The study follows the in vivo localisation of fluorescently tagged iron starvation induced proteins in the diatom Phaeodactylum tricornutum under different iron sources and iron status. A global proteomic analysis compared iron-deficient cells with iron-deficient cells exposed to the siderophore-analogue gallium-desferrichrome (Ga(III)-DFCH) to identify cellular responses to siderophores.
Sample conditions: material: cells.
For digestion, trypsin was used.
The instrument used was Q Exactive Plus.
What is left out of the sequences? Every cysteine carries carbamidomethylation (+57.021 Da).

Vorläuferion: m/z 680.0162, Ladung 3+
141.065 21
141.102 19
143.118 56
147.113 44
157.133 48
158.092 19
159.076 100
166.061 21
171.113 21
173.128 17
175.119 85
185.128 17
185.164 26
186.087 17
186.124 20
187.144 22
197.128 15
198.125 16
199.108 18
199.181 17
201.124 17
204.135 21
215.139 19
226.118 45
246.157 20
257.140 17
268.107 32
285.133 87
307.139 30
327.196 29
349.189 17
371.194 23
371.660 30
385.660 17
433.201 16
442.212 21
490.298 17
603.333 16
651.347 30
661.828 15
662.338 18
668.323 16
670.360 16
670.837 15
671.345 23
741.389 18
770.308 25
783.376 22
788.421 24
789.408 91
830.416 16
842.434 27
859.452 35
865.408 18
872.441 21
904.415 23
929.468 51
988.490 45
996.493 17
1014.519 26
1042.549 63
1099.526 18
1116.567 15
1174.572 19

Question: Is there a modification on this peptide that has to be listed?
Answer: No, none.

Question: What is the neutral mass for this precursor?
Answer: Neutral mass = 3 × (m/z − 1.00728) = 2037.027 Da.

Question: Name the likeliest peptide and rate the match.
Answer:
* FHPTANNTLLSTAADHTVK (99%)

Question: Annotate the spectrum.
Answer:
285.133,b(2)
1042.549,y(10)
929.468,y(9)
147.113,y(1)
842.434,y(8)
371.194,y(7)²⁺
442.212,b(8)²⁺
865.408,b(8)-H2O
741.389,y(7)
996.493,b(9)
257.140,a(2)
433.201,b(8)-H2O²⁺
670.360,y(6)
668.323,b(6)